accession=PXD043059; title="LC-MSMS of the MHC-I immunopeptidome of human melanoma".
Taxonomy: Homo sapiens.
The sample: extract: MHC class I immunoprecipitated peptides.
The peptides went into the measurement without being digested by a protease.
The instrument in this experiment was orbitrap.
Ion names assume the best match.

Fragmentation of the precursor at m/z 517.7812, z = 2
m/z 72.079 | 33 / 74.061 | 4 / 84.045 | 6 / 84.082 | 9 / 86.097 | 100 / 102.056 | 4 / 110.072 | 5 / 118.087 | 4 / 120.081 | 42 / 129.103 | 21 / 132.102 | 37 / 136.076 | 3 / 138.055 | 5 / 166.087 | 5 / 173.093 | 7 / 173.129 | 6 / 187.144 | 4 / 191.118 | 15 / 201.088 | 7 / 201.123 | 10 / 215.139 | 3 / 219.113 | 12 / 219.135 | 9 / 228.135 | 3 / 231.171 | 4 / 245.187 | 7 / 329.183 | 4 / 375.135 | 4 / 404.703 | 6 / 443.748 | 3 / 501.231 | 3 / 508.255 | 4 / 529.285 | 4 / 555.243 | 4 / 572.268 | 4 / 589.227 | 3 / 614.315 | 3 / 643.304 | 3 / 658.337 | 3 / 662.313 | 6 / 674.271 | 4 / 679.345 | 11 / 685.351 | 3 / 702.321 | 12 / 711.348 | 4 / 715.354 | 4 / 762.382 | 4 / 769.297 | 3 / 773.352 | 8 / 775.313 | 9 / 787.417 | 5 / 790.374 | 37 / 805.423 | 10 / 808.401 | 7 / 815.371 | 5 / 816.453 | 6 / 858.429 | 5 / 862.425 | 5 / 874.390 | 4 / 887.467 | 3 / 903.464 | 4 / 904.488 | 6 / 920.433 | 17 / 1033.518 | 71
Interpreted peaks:
132.102 y1
245.187 y2
816.453 y7
219.113 b2
662.313 b6
790.374 b7
903.464 b8
529.285 b5-H2O
773.352 b7-NH3
191.118 a2
762.382 a7
329.183 internal AKE
501.231 internal KEDQ
84.045 Imm-E-H2O
84.082 Imm-K-NH3
86.097 Imm-L/I
102.056 Imm-E
120.081 Imm-F
Call: FAAKEDQLL
Probability: 0.75
Lower-ranked matches: FASELNAGII, 0.10; FASQVEQLI, 0.05
The fragments do not clearly separate these candidates.
Measured neutral mass: 1033.548 Da